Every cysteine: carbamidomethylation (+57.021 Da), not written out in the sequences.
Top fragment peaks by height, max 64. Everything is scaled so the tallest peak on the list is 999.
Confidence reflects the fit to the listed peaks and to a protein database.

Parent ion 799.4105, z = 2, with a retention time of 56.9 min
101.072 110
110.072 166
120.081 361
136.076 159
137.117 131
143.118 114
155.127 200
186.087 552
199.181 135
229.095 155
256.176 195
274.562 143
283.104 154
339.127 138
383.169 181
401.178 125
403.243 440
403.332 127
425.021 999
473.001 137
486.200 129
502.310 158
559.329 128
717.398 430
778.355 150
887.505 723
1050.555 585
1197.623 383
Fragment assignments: 120.081 = immonium F | 136.076 = immonium Y | 137.117 = y1-H2O | 155.127 = y1 | 186.087 = b2 | 229.095 = internal NN | 256.176 = y2 | 283.104 = b3-NH3 | 383.169 = b4-H2O | 401.178 = b4 | 403.243 = y3 | 502.310 = y4 | 559.329 = y5 | 717.398 = y7 | 887.505 = y9 | 1050.555 = y10 | 1197.623 = y11
Possible peptides: {"ANNTFYGLSAGVFTK(+8.01)": "99%"}
Chemical formula: C67[13C]6H108N16[15N]2O22; Calculated monoisotopic mass: 1596.8028 Da; Mass error: +2.3 ppm; Intensity explained: 68%; Backbone bonds with an ion: 10 of 14; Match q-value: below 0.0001; Source protein: Aldehyde dehydrogenase 1A1 (ALDH1A1, P00352); Location: 421-435; Order taken from the database: A1-N2, N3-T4, G7-L8, S9-A10

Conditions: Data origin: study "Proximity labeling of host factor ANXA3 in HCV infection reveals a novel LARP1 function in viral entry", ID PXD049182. Conditions of this sample: organism: Homo sapiens; hepatitis C virus; strain: Huh7.5; material: cell lysate streptavidin pull-down; extract: biotinylated proteins, streptavidin enrichment, in-gel trypsin digest. The protein sample was treated with trypsin for digestion. Acquired on Q Exactive with HCD.